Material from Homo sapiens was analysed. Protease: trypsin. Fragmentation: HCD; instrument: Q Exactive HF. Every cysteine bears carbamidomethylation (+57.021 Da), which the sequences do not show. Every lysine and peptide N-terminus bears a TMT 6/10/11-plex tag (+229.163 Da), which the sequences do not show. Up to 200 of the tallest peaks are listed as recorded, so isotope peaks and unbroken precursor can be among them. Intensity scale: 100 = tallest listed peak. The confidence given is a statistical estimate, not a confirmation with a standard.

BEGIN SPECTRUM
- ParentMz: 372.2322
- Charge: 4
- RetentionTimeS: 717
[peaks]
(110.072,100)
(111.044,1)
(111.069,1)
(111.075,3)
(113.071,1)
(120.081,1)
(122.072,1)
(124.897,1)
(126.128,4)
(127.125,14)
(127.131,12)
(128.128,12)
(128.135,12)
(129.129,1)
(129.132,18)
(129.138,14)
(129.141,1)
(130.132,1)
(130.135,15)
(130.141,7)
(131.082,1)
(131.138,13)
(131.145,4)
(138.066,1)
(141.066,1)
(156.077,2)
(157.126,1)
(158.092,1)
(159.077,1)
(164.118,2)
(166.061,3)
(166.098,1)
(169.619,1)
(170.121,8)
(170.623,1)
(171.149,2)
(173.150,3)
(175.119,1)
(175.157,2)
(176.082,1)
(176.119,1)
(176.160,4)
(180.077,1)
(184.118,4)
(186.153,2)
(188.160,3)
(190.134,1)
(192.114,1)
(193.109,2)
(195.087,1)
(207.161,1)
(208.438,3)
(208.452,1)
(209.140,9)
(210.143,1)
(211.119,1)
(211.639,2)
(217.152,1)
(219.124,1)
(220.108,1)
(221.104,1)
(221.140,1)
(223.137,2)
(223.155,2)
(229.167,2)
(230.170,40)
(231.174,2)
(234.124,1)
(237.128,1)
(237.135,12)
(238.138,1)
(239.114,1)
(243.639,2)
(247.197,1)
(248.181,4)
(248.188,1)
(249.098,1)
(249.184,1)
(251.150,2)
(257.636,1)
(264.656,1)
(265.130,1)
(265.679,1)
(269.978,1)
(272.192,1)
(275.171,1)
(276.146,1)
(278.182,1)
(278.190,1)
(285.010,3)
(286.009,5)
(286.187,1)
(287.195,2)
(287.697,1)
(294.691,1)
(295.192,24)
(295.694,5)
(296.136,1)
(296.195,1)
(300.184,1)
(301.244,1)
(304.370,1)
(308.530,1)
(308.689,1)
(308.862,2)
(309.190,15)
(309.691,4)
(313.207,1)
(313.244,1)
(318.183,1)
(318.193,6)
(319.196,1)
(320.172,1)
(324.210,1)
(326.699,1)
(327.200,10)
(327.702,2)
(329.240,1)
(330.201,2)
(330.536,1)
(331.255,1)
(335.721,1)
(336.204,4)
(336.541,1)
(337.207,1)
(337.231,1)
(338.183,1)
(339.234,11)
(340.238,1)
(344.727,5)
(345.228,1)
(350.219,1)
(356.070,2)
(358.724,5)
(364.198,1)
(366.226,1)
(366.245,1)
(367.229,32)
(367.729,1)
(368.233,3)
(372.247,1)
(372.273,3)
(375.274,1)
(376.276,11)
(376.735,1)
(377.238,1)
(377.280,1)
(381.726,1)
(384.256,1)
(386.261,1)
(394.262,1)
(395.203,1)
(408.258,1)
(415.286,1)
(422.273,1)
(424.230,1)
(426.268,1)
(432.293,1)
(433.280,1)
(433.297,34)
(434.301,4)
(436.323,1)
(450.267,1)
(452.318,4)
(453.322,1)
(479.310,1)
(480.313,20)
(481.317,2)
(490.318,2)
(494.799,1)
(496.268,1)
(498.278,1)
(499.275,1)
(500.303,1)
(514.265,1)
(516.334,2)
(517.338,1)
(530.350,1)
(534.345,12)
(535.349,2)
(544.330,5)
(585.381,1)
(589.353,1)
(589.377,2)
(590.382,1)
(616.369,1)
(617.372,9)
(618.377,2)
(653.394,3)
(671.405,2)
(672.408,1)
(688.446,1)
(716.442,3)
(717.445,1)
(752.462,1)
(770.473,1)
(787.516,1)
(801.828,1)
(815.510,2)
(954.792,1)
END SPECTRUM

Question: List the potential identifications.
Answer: HLHVVHTGK
Certainty: almost certain, 99%

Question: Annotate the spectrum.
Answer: immonium H = 110.072 | whole tag = 230.170 | y2+ = 433.297 | b1+ = 367.229 | b2+ = 480.313 | tag reporter = 129.132 | b3++ = 309.190 | tag reporter = 130.135 | tag reporter = 129.138 | tag reporter = 127.125 | tag reporter = 131.138 | y3+ = 534.345 | tag reporter = 128.128 | tag reporter = 128.135 | tag reporter = 127.131 | HV internal = 237.135 | y1+ = 376.276 | a1+ = 339.234 | y4-H2O++ = 327.200 | b3+ = 617.372 | HV-CO internal = 209.140 | tag reporter = 130.141 | b6+++ = 318.193 | b4++ = 358.724 | tag reporter = 126.128 | y2+ M+1 = 434.301 | tag reporter = 131.145 | b1++ = 184.118 | y4++ = 336.204 | b3++ M+1 = 309.691 | a2+ = 452.318 | b4+ = 716.442 | b1+ M+1 = 368.233 | immonium H M+1 = 111.075 | y4-H2O+ = 653.394 | y4+ = 671.405 | LH internal = 251.150 | b2+ M+1 = 481.317 | a3+ = 589.377 | b5+ = 815.510 | y3-H2O+ = 516.334 | whole tag M+1 = 231.174 | b3+ M+1 = 618.377 | y4-H2O++ M+1 = 327.702 | LH-CO internal = 223.155 | y3+ M+1 = 535.349 | LHV internal = 350.219 | a4+ = 688.446 | y5-H2O++ = 376.735 | HT internal = 239.114 | TG-CO internal = 131.082 | y5-H2O+ = 752.462 | b5++ = 408.258 | TG internal = 159.077 | y6-H2O++ = 426.268 | a5+ = 787.516 | y5+ = 770.473 | HV-CO internal M+1 = 210.143 | HV internal M+1 = 238.138 | TG-H2O internal = 141.066 | HT-H2O internal = 221.104 | a3+ M+1 = 590.382 | a2+ M+1 = 453.322 | y1+ M+1 = 377.280 | y5-H2O++ M+1 = 377.238 | HT-CO internal = 211.119 | tag reporter = 130.132 | HTG internal = 296.136 | b4+ M+1 = 717.445 | a1+ M+1 = 340.238 | y4+ M+1 = 672.408 | VHT internal = 338.183 | y3-H2O+ M+1 = 517.338 | b3-H2O++ = 300.184 | tag reporter = 129.129 | VHT-H2O internal = 320.172 | VHTG internal = 395.203 | tag reporter = 129.141 | y2-H2O+ = 415.286 | y7-H2O++ = 494.799 | y2++ = 217.152